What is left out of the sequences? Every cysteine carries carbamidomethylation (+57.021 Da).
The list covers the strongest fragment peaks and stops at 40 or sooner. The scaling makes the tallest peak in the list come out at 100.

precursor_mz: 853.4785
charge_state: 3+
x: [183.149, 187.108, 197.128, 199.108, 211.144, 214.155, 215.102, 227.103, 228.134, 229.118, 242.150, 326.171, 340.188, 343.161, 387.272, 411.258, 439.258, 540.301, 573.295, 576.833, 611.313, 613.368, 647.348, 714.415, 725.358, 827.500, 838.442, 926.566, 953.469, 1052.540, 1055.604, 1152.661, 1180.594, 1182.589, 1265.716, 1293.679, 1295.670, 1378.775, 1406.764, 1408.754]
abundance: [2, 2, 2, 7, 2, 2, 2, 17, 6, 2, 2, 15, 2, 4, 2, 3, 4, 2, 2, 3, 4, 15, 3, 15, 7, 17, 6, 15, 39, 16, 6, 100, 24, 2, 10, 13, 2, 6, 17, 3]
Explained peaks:
mz,ion
183.149,int(LP-CO)
187.108,int(DV-CO)
199.108,int(TP)
211.144,int(LP)
214.155,int(QL-CO)
215.102,int(DV)
227.103,int(PE)
228.134,int(IN)
229.118,int(LD)
242.150,int(QL)
326.171,int(PEV)
340.188,int(PEI)
343.161,int(NLD)
387.272,y3
411.258,int(VITP)
439.258,int(LPEV)
540.301,int(PEVIT)
576.833,y10²⁺
611.313,b5
613.368,y5
647.348,b11²⁺
714.415,y6
725.358,b6
827.500,y7
838.442,b7
926.566,y8
953.469,b8
1052.540,b9
1055.604,y9
1152.661,y10
1180.594,b10
1293.679,b11
1378.775,a12
1406.764,b12
Ranking:
1. DRPEINLDVQLLPEVITPELVR	0.99
Calculated mass: 2557.4116 Da
Backbone bonds with an ion: 14 of 21
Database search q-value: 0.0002
Precursor neutral mass: 2557.414 Da
Residues whose order the peaks leave open: D1-I5, P18-E19, L20-R22

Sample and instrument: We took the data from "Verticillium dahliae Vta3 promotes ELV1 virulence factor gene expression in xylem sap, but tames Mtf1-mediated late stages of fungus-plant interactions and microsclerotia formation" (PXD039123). Sample origin: Verticillium dahliae JR2. Experimental condition: strain: JR2; material: mycelium; medium: potato dextrose medium; time: 5 days growth; extract: GFP-Trap pull-down eluate. Proteolysis was carried out with trypsin. Acquired on Q Exactive HF. The software merged each recognised isotope cluster into one peak at charge 1.